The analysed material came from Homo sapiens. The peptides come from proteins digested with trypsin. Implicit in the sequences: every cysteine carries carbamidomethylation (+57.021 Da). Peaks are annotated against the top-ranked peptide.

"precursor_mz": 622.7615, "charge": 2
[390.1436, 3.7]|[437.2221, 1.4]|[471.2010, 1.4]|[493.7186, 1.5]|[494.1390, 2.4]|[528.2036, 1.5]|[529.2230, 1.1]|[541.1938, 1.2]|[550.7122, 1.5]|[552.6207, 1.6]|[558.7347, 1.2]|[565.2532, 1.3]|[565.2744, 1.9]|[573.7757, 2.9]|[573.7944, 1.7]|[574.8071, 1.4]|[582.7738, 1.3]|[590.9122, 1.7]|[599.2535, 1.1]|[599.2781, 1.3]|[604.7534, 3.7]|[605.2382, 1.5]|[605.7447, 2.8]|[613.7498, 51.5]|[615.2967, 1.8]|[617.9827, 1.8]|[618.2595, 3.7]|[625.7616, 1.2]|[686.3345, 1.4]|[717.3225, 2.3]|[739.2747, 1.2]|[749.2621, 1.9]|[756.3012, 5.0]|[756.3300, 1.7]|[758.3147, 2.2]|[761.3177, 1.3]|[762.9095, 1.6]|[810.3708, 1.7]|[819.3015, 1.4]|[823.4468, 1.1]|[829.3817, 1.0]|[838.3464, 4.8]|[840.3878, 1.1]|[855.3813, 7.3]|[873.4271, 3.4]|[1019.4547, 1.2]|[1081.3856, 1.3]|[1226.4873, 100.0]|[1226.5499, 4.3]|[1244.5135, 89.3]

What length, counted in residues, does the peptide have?
Length: 8 residues.

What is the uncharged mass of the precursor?
The neutral mass is 1243.508 Da, from (m/z − 1.00728) × 2.

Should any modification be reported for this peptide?
Affirmative: phosphorylation on Y2 and phosphorylation on Y7.

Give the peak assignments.
1244.5135 -> prec; 613.7498 -> prec-H2O++; 855.3813 -> b_6; 756.3012 -> b_5; 838.3464 -> b_6-NH3; 390.1436 -> y_2; 618.2595 -> y_4; 873.4271 -> y_6; 573.7757 -> prec-H3PO4++; 717.3225 -> y_5; 528.2036 -> b_3; 437.2221 -> y_6++; 471.2010 -> y_3-H2O; 1081.3856 -> b_7-NH3; 558.7347 -> y_7++; 541.1938 -> b_7-NH3++; 739.2747 -> b_5-NH3

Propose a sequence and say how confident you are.
QY[Phospho]RVEVY[Phospho]K [very strong]